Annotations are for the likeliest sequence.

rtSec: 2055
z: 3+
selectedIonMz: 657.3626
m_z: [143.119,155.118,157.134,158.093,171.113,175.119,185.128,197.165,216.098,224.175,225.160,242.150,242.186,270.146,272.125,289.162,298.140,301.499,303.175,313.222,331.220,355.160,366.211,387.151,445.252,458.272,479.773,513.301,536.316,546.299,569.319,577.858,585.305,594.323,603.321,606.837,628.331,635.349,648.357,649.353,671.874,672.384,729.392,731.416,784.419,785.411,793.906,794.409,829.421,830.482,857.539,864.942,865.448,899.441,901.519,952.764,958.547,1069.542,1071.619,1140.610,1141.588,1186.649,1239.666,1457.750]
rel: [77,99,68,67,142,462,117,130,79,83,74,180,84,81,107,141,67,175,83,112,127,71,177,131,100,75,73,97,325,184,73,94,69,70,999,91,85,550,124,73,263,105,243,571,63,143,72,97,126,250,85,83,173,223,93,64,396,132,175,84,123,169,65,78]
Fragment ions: 175.119 (y1), 289.162 (y3), 445.252 (y5), 546.299 (y6), 603.321 (y7), 731.416 (y8), 366.211 (y8^2), 830.482 (y9), 901.519 (y10), 958.547 (y11), 479.773 (y11^2), 1071.619 (y12), 536.316 (y12^2), 1186.649 (y13), 671.874 (y15^2), 1457.750 (y16), 729.392 (y16^2), 793.906 (y17^2), 829.421 (y18^2), 864.942 (y19^2), 242.186 (b2), 313.222 (b3), 513.301 (b5), 628.331 (b6), 784.419 (b8), 899.441 (b9), 1069.542 (b11), 1239.666 (b13), 158.093 (y1-17), 585.305 (y7-18), 224.175 (b2-18), 225.160 (b2-17), 143.119 (LG-28 internal), 157.134 (LA-28 internal), 171.113 (LG internal), 185.128 (LA internal), 216.098 (GTG internal), 242.150 (LGA internal), 272.125 (AAE internal), 387.151 (AAEN(+0.98) internal), 794.409 (y17^2 isotope)
Rank 1: KLAAEN(+0.98)GVDLGAVKGTGVGGR (0.99)
Modified residues: deamidation on N6
Molecular formula: C83H144N26O29
Theoretical neutral mass: 1969.0593 Da
Share of listed intensity explained: 72%
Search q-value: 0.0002
Order taken from the database: K1-L2, G7-V8, G17-V18

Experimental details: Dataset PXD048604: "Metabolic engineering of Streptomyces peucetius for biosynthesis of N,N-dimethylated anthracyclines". The sample was taken from Streptomyces peucetius subsp. caesius. Digestion was done with trypsin. Peptides were fragmented with HCD and the spectra were recorded on Q Exactive HF.